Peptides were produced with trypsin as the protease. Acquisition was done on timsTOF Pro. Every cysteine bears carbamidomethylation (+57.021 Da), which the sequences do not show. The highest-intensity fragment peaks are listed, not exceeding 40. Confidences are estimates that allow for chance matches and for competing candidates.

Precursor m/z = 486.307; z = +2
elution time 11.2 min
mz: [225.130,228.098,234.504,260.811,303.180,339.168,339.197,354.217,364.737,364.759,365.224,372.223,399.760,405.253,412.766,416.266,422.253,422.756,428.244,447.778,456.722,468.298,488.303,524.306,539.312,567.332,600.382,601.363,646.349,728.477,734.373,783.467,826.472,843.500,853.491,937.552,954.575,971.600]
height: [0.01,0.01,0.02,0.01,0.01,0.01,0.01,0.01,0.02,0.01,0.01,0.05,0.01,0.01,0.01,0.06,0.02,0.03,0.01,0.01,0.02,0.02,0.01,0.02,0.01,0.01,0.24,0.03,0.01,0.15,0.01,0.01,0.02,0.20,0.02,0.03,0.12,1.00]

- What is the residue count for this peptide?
  It has 8 residues.

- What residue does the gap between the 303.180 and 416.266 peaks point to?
  The match is leucine or isoleucine (L/I): gap 113.086, residue mass 113.084.

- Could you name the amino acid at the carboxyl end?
  R (arginine).

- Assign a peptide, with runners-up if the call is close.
  KDKLALQR, probability 90%

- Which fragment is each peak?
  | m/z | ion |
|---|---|
| 303.180 | y2 |
| 354.217 | b3-H2O |
| 364.737 | y6++ |
| 372.223 | b3 |
| 416.266 | y3 |
| 422.253 | y7++ |
| 539.312 | b5-NH3 |
| 600.382 | y5 |
| 728.477 | y6 |
| 826.472 | y7-NH3 |
| 843.500 | y7 |
| 971.600 | prec |

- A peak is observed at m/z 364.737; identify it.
  The peak at m/z 364.737 is y6++: the last 6 residues (KLALQR), charge 2+.